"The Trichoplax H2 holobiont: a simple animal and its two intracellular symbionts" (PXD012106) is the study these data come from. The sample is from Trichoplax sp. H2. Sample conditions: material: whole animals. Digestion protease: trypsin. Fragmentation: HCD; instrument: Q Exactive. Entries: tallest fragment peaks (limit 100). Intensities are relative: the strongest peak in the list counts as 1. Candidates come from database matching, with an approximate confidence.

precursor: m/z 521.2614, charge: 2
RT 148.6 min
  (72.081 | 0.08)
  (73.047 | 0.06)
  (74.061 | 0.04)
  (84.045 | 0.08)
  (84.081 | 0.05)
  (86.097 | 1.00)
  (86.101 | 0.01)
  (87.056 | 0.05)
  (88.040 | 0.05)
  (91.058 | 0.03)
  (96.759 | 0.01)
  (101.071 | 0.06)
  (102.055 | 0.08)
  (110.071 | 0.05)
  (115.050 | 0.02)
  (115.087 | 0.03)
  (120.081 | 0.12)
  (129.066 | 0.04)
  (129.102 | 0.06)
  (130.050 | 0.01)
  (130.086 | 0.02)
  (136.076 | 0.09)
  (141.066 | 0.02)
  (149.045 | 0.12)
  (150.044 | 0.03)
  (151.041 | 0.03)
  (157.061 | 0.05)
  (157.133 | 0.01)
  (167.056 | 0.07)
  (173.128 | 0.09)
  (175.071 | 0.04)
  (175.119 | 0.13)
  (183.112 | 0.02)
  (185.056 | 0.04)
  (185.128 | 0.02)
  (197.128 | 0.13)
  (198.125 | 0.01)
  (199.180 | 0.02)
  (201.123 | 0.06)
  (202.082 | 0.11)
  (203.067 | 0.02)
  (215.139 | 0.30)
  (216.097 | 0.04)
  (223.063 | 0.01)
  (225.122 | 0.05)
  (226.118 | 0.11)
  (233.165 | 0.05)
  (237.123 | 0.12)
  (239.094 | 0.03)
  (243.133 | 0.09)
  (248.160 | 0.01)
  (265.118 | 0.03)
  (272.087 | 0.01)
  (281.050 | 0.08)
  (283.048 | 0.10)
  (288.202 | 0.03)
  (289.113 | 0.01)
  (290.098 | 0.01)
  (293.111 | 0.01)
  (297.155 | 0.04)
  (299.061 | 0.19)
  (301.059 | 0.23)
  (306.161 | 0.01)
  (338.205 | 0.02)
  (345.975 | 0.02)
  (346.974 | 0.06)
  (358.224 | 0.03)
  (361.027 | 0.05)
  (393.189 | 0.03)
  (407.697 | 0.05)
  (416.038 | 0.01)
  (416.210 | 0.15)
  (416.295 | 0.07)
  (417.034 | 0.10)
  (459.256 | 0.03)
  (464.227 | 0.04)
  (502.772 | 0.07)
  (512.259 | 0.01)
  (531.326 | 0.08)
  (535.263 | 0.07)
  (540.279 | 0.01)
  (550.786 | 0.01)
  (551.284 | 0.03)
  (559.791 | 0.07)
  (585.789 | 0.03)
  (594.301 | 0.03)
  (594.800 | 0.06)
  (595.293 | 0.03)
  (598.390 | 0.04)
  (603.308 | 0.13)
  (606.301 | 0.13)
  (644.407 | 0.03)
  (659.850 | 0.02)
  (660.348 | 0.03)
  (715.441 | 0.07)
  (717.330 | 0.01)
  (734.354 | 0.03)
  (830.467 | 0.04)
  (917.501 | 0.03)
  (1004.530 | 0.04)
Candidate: [Gln->pyro-Glu]-QVPQAAASMR
Est. probability: 90%
Runners-up: n/a
Calculated monoisotopic mass: 1040.5073 Da | Intensity explained: 14% | Source protein: D-3-phosphoglycerate dehydrogenase (TRIADDRAFT_37449, B3RTC6) | Position in protein: 118-127 | Order not shown by the fragments: Q1-V2
Interpreted peaks: [(72.08, "imm(V)"), (84.05, "a_1"), (101.07, "imm(Q)"), (175.12, "y_1"), (183.11, "a_2"), (306.16, "y_2"), (393.19, "y_3"), (407.70, "y_8-NH3++"), (416.21, "y_8++"), (464.23, "y_4"), (512.26, "parent-H2O++"), (535.26, "y_5"), (606.30, "y_6"), (717.33, "y_7-NH3"), (734.35, "y_7")]